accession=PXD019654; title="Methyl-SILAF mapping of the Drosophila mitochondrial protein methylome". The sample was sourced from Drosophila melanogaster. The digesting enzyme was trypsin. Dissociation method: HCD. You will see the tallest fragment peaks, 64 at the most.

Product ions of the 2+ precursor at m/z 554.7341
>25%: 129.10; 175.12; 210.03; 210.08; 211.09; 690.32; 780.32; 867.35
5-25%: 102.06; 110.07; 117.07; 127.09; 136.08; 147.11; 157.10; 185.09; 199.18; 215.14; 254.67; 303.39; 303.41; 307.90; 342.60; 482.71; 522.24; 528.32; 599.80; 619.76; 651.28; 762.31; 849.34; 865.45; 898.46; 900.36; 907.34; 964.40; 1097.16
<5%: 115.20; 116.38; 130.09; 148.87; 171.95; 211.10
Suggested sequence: SGPSEESMER, 99%
Monoisotopic mass: 1107.4503 Da; Share of listed intensity explained: 28%; From protein: AT14148p (Sccpdh1, Q9VN86); Protein's organism: Drosophila melanogaster; Observed mass: 1107.454 Da; Order taken from the database: S1-G2, S7-E9
What each peak is: 175.12 y1 +R, 522.24 y4 +SME, 651.28 y5 +E, 780.32 y6 +E, 867.35 y7 +S, 964.40 y8 +P, 482.71 y8++, 762.31 y6-H2O, 849.34 y7-H2O, 117.07 a2, 102.06 imm(E)